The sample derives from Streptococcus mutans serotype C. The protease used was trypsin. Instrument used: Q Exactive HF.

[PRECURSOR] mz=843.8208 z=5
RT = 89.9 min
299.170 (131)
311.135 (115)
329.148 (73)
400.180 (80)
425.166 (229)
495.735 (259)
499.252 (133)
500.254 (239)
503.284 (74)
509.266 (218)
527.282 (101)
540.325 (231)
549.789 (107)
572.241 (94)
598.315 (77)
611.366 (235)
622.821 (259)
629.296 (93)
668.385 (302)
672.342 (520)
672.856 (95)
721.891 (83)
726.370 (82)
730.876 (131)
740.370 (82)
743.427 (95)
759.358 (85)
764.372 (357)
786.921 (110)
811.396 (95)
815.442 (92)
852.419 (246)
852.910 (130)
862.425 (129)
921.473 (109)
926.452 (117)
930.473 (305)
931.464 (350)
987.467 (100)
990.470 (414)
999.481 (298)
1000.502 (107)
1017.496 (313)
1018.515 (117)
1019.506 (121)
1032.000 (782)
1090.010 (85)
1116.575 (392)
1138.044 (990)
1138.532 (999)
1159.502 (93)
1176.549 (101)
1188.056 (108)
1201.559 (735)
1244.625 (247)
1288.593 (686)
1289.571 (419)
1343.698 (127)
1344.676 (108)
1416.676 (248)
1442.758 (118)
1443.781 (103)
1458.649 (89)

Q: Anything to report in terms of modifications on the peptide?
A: None to report.

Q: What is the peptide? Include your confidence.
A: RALAQAGFDSVQVVEAQAVPDPDFSTVKSPNPENQEAFR (firm, 99%)

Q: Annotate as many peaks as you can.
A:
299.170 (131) int QAV
311.135 (115) unknown
329.148 (73) unknown
400.180 (80) int EAQA
425.166 (229) int PDPD
495.735 (259) y8^2+
499.252 (133) unknown
500.254 (239) b10-H2O^2+
503.284 (74) unknown
509.266 (218) b10^2+
527.282 (101) unknown
540.325 (231) b5
549.789 (107) b11-H2O^2+
572.241 (94) unknown
598.315 (77) unknown
611.366 (235) b6
622.821 (259) b12^2+
629.296 (93) unknown
668.385 (302) b7
672.342 (520) unknown
672.856 (95) unknown
721.891 (83) b14^2+
726.370 (82) unknown
730.876 (131) unknown
740.370 (82) unknown
743.427 (95) unknown
759.358 (85) unknown
764.372 (357) y6
786.921 (110) unknown
811.396 (95) unknown
815.442 (92) b8
852.419 (246) y15^2+
852.910 (130) unknown
862.425 (129) unknown
921.473 (109) b18^2+
926.452 (117) unknown
930.473 (305) b9
931.464 (350) unknown
987.467 (100) unknown
990.470 (414) y8
999.481 (298) b10-H2O
1000.502 (107) b10-NH3
1017.496 (313) b10
1018.515 (117) unknown
1019.506 (121) unknown
1032.000 (782) y18^2+
1090.010 (85) unknown
1116.575 (392) b11
1138.044 (990) y20^2+
1138.532 (999) unknown
1159.502 (93) unknown
1176.549 (101) unknown
1188.056 (108) unknown
1201.559 (735) y10
1244.625 (247) b12
1288.593 (686) y11
1289.571 (419) unknown
1343.698 (127) b13
1344.676 (108) unknown
1416.676 (248) y12
1442.758 (118) b14
1443.781 (103) unknown
1458.649 (89) unknown

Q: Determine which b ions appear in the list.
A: b5, b6, b7, b8, b9, b10, b11, b12, b13, b14 and b18.

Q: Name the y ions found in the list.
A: y6, y8, y10, y11, y12, y15, y18 and y20.